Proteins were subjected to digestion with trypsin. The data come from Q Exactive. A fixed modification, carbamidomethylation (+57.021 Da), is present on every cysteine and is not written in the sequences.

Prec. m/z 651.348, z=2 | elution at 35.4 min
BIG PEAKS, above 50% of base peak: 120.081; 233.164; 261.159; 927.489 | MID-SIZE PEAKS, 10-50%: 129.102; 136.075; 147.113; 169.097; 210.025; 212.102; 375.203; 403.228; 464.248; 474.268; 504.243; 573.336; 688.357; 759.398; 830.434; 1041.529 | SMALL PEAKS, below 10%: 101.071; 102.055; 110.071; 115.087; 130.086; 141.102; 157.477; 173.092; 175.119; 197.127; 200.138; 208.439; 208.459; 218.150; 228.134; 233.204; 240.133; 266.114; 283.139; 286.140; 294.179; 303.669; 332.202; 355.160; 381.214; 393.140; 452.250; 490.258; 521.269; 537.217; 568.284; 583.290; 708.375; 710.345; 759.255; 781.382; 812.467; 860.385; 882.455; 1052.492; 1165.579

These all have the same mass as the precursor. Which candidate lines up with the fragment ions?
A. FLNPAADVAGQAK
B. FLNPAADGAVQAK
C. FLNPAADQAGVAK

A, namely FLNPAADVAGQAK. Matched b and y ions per candidate: 14 for A, 12 for B and 12 for C.

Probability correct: 99%
Interpreted peaks: 101.071 -> immonium Q | 120.081 -> immonium F | 129.102 -> y1-H2O | 130.086 -> y1-NH3 | 141.102 -> PA-CO internal | 147.113 -> y1 | 169.097 -> PA internal | 200.138 -> y2-H2O | 212.102 -> NP internal | 218.150 -> y2 | 228.134 -> LN internal | 233.164 -> a2 | 240.133 -> PAA internal | 261.159 -> b2 | 283.139 -> NPA internal | 286.140 -> ADV internal | 355.160 -> PAAD internal | 375.203 -> b3 | 403.228 -> y4 | 464.248 -> y10^2 | 474.268 -> y5 | 521.269 -> y11^2 | 573.336 -> y6 | 688.357 -> y7 | 759.398 -> y8 | 830.434 -> y9 | 927.489 -> y10 | 1041.529 -> y11